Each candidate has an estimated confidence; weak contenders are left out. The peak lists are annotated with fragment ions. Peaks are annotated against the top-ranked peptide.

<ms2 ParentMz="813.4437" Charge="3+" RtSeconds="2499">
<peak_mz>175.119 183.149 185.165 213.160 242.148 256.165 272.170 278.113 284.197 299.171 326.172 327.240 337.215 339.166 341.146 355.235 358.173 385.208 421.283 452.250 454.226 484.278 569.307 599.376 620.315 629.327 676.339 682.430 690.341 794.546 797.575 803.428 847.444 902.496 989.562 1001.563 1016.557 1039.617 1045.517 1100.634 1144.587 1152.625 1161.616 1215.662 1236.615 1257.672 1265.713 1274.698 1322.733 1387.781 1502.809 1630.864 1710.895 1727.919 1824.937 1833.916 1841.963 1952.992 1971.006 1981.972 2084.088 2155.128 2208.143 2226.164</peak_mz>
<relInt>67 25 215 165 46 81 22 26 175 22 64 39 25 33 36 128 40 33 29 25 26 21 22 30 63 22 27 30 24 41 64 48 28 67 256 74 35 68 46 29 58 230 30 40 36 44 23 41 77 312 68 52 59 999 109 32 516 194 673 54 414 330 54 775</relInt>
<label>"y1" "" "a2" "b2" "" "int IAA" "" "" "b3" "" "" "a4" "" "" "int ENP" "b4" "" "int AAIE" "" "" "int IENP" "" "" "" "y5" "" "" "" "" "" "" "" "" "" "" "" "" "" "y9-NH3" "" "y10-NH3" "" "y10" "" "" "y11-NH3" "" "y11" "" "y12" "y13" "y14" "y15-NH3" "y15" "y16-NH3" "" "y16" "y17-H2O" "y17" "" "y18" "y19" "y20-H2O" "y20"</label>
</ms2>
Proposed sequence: VIAAIENPQDIIVQSARPYGQR
Confidence: confident
Precursor error: +0.6 ppm
Explained intensity: 77%
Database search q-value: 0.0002
Precursor neutral mass: 2437.309 Da
Residues whose order the peaks leave open: V1-I2, V13-R17, P18-Q21
Probably mixed in: DSPLDVVVINDTGGVK, charge 2, m/z 814.43; its peaks: y7 at 690.341; y8 at 803.428; y9 at 902.496; y10 at 1001.563; y11 at 1100.634; y12 at 1215.662

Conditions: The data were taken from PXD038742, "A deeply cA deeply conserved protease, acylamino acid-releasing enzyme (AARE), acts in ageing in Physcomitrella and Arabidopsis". The study examines the role of acylamino acid-releasing enzymes (AARE), proteases acting on oxidized proteins, in plant ageing in the moss Physcomitrella and in Arabidopsis. Proteomics here covers immunoprecipitations of Citrine-tagged PpAARE isoforms from Physcomitrella protonema to identify the tagged protein and its interaction partners, including other AARE isoforms. The protease here was trypsin. The instrument used was Q Exactive.